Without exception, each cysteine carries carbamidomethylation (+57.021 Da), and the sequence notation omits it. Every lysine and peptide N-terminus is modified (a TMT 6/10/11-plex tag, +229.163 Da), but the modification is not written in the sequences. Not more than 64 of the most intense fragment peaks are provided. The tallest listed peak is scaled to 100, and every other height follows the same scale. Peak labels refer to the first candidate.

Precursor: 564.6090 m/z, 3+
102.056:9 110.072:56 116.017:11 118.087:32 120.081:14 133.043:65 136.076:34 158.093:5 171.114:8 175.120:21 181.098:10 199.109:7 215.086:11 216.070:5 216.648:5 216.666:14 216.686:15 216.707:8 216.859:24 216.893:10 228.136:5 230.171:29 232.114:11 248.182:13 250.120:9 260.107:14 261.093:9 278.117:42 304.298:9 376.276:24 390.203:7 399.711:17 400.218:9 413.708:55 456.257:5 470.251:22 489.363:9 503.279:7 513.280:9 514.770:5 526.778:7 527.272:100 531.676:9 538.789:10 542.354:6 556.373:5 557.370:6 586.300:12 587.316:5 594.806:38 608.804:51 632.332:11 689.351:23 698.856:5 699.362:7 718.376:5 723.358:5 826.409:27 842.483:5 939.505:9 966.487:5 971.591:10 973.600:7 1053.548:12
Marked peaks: 118.087 = y1 +V; 278.117 = y2 +C; 390.203 = b1 +C; 503.279 = b2 +I; 632.332 = b3 +E; 689.351 = b4 +G; 826.409 = b5 +H; 413.708 = b5^2; 939.505 = b6 +I; 470.251 = b6^2; 1053.548 = b7 +N; 527.272 = b7^2; 608.804 = b8^2 +Y; 260.107 = y2-H2O; 698.856 = b10-H2O^2; 171.114 = int. PT-CO; 181.098 = int. PT-H2O; 199.109 = int. PT; 228.136 = int. IN; 102.056 = immonium E; 110.072 = immonium H; 133.043 = immonium C(cam); 136.076 = immonium Y; 230.171 = tag ion; 699.362 = b10-H2O^2 isotope
Top hit: CIEGHINYPTCV
Confidence: confident
PTMs: only the fixed ones
Theoretical neutral mass: 1690.8010 Da
Share of listed intensity explained: 61%
Bond coverage: 10 of 11
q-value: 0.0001
Observed mass: 1690.805 Da

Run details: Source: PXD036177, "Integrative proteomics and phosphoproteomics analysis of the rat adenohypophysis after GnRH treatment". The sample comes from Rattus norvegicus. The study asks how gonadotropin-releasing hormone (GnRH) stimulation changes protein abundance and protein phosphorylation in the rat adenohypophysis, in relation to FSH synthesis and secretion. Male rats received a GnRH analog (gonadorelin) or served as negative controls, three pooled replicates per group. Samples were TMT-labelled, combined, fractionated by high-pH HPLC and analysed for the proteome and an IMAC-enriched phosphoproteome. The sample: material: adenohypophysis; multiplexed conditions: negative control and GnRH (gonadorelin) treated. The enzyme used for digestion was trypsin. Fragmentation was carried out by HCD, with Q Exactive HF as the instrument.